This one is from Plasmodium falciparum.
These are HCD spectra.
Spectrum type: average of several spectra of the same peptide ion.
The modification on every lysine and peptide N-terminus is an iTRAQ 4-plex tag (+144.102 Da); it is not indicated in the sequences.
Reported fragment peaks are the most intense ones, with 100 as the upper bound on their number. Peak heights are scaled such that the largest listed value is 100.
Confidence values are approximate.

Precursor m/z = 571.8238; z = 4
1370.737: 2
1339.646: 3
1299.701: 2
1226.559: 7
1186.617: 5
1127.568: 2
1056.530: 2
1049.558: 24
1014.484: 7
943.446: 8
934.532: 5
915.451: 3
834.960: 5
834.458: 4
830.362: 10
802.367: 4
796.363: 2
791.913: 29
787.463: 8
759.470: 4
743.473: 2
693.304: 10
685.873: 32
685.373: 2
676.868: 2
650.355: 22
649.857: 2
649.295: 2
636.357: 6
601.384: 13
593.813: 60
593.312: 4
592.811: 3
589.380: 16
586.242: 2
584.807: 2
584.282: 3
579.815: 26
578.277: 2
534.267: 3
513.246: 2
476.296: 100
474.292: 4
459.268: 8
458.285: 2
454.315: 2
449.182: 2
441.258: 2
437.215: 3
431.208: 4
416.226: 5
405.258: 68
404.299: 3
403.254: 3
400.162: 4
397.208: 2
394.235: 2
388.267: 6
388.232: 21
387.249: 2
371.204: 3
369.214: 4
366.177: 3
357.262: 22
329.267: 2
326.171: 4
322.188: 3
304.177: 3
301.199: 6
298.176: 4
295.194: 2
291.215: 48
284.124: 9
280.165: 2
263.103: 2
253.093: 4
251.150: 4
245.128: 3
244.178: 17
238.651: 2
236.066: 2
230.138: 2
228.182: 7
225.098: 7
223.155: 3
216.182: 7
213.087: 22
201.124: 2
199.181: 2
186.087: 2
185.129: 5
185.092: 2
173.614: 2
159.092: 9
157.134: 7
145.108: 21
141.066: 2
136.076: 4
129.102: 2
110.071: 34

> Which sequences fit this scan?
VLPFWFDHIAPDILANK, probability 99%

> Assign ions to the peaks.
110.07 = imm. H, 145.11 = whole tag, 157.13 = int(IA-CO), 159.09 = imm. W, 185.09 = int(PD-CO), 185.13 = int(IA), 186.09 = int(AN), 213.09 = int(PD), 216.18 = a1, 223.16 = int(HI-CO), 225.10 = int(DH-CO), 230.14 = y3-NH3^2, 238.65 = y3^2, 244.18 = b1, 245.13 = int(PF), 251.15 = int(HI), 253.09 = int(DH), 263.10 = int(FD), 284.12 = int(APD), 291.22 = y1, 295.19 = y4^2, 322.19 = int(HIA), 326.17 = int(PDI), 329.27 = a2, 357.26 = b2, 366.18 = int(DHI), 387.25 = y2-H2O, 388.23 = y2-NH3, 397.21 = int(IAPD), 400.16 = int(FDH), 405.26 = y2, 431.21 = int(PFW), 437.22 = int(DHIA), 449.18 = int(WFD), 454.32 = b3, 458.29 = y3-H2O, 459.27 = y3-NH3, 476.30 = y3, 513.25 = int(FDHI), 578.28 = int(PFWF), 584.81 = b8-H2O^2, 586.24 = int(WFDH), 589.38 = y4, 593.81 = b8^2, 601.38 = b4, 650.36 = b9^2, 676.87 = b10-H2O^2, 685.87 = b10^2, 693.30 = int(PFWFD), 759.47 = a5, 787.46 = b5, 791.91 = b12^2, 830.36 = int(PFWFDH), 934.53 = b6, 1049.56 = b7, 1186.62 = b8, 1299.70 = b9, 1370.74 = b10